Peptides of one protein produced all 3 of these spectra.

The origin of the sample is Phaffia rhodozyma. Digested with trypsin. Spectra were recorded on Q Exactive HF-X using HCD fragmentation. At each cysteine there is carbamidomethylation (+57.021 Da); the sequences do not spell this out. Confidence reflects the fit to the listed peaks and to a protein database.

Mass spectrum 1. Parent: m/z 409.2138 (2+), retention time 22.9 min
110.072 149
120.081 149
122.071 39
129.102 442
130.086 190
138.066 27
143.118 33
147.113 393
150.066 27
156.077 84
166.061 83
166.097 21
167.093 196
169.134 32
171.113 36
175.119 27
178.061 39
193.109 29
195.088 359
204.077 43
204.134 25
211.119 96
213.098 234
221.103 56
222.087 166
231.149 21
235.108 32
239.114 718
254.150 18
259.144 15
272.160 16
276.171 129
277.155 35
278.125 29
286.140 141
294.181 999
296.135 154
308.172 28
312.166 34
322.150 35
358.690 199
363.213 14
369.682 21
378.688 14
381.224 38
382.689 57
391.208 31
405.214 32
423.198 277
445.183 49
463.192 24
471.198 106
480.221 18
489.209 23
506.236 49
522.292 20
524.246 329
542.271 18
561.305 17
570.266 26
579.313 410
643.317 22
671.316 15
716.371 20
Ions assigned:
m/z 294.181: y2
m/z 239.114: b2
m/z 129.102: y1-H2O
m/z 579.313: y5
m/z 147.113: y1
m/z 195.088: int. HG
m/z 524.246: b5
m/z 423.198: int. HGID
m/z 358.690: y6^2+
m/z 167.093: int. HG-CO
m/z 130.086: y1-NH3
m/z 296.135: b3
m/z 110.072: imm(H)
m/z 120.081: imm(F)
m/z 286.140: int. GID
m/z 276.171: y2-H2O
m/z 211.119: a2
m/z 221.103: b2-H2O
m/z 506.236: b5-H2O
m/z 171.113: int. GI
m/z 277.155: y2-NH3
m/z 143.118: int. GI-CO
m/z 391.208: b4-H2O
m/z 278.125: b3-H2O
m/z 308.172: int. HGI
m/z 643.317: a6
m/z 716.371: y6
m/z 522.292: y4
m/z 561.305: y5-H2O
m/z 671.316: b6
Call: THGIDFK [99%]

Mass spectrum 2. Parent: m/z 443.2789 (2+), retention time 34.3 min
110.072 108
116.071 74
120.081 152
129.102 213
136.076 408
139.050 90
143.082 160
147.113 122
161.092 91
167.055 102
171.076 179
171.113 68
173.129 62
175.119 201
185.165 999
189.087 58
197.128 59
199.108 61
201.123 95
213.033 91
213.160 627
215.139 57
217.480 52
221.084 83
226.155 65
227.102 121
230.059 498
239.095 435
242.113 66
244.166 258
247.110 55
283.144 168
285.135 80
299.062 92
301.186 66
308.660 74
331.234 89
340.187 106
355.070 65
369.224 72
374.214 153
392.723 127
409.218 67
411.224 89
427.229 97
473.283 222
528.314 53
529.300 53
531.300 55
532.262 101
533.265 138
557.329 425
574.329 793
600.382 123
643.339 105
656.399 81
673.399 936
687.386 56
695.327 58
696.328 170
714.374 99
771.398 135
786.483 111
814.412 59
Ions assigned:
m/z 185.165: a2
m/z 673.399: y6
m/z 574.329: y5
m/z 213.160: b2
m/z 473.283: y4
m/z 175.119: y1
m/z 374.214: y3
m/z 786.483: y7
Call: VLVTVAQR [99%]

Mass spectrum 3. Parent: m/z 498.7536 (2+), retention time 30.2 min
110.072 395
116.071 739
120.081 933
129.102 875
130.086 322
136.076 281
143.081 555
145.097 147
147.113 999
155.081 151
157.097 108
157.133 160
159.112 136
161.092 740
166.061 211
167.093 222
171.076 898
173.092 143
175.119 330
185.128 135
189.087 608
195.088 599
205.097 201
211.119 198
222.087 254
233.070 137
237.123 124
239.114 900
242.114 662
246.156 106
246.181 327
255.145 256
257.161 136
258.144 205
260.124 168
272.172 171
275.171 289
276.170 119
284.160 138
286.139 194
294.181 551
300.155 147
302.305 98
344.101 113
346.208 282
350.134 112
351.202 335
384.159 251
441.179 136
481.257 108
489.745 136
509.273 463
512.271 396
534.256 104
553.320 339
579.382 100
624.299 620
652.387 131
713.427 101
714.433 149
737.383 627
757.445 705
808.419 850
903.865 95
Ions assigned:
m/z 147.113: y1
m/z 171.076: b2-H2O
m/z 129.102: y1-H2O
m/z 808.419: y7
m/z 161.092: a2
m/z 242.114: b3-H2O
m/z 737.383: y6
m/z 624.299: y5
m/z 189.087: b2
m/z 509.273: y4
m/z 130.086: y1-NH3
m/z 275.171: y2
m/z 346.208: y3
m/z 136.076: imm(Y)
m/z 258.144: y2-NH3
m/z 260.124: b3
m/z 300.155: int. ALD
m/z 257.161: y2-H2O
m/z 489.745: prec-H2O^2+
m/z 350.134: int. DYA
Call: STALDYAQK [99%]

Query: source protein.
Isoleucine--tRNA ligase, cytoplasmic (A0A0F7SKY3).

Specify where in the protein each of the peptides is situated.
THGIDFK (684-690), STALDYAQK (1054-1062), VLVTVAQR (1081-1088).

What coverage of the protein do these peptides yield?
24/1115 residues (2%).